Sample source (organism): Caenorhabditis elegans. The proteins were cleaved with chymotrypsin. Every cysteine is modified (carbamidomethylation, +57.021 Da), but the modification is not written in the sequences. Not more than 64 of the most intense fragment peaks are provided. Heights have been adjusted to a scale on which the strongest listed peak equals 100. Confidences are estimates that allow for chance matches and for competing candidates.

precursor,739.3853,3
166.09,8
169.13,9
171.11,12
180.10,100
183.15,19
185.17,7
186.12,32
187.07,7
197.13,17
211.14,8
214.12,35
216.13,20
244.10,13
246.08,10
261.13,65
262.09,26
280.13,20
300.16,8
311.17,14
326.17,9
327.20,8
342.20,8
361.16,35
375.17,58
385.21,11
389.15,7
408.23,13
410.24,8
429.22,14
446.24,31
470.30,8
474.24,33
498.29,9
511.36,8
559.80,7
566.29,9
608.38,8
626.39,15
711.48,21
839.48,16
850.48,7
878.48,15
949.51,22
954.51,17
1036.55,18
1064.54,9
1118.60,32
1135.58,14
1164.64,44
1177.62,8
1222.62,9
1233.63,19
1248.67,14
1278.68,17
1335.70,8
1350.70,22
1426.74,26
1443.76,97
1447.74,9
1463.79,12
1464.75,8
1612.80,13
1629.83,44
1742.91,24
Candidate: IM[+15.9949]NVIGEPIDERGPIASKNF (99%)
Mods: oxidation on M2
Chemical formula: C97H158N26O31S
Calculated monoisotopic mass: 2215.1307 Da
Precursor mass error: +1.5 ppm
Cleavages seen: 11 of 19
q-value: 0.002
Taxon: Caenorhabditis elegans
Precursor neutral mass: 2215.134 Da
Fragment ions: 166.09 [y1 +F], 280.13 [y2 +N], 408.23 [y3 +K], 566.29 [y5 +AS], 1118.60 [y10], 559.80 [y10++], 1233.63 [y11 +D], 1443.76 [y13 +PI], 1629.83 [y15 +GE], 1742.91 [y16 +I], 261.13 [b2 +IM[+15.9949]], 375.17 [b3 +N], 474.24 [b4 +V], 1426.74 [y13-NH3], 1612.80 [y15-NH3], 197.13 [b2-CH4SO], 311.17 [b3-CH4SO], 410.24 [b4-CH4SO], 446.24 [a4], 300.16 [IGE internal], 326.17 [PID internal], 327.20 [NVI internal], 361.16 [M[+15.9949]NV internal]